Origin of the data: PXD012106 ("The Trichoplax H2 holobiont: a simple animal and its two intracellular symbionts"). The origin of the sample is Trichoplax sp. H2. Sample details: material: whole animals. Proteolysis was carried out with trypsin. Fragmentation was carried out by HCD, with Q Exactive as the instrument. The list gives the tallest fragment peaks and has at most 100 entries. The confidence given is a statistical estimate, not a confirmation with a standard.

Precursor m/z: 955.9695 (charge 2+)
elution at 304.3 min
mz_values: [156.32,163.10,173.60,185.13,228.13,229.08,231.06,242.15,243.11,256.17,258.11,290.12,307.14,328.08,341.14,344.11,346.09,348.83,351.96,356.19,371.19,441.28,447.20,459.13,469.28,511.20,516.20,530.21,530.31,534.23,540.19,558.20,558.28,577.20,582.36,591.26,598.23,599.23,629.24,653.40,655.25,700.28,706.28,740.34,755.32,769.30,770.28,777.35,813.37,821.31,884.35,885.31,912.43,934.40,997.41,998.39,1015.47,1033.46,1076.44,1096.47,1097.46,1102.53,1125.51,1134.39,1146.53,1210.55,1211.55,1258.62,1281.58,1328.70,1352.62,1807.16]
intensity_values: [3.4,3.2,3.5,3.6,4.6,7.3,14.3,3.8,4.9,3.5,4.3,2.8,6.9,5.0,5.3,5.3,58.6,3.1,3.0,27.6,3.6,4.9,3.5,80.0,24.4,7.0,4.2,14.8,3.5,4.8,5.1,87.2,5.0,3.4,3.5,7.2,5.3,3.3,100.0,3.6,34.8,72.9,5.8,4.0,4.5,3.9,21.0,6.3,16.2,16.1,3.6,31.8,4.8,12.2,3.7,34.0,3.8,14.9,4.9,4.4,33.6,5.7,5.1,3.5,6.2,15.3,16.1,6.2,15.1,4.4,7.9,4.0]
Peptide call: INQIIADDPDQLEQLAD, fairly high
Elemental formula: C81H131N21O32
Calculated mass: 1909.9269 Da
Mass error: -1.3 ppm
Share of listed intensity explained: 8%
Residues the ladder does not order: I1-N2, D7-D17
Fragment ions:
356.19 → b3
469.28 → b4
1125.51 → y10-H2O
441.28 → a4
228.13 → b2
653.40 → b6
582.36 → b5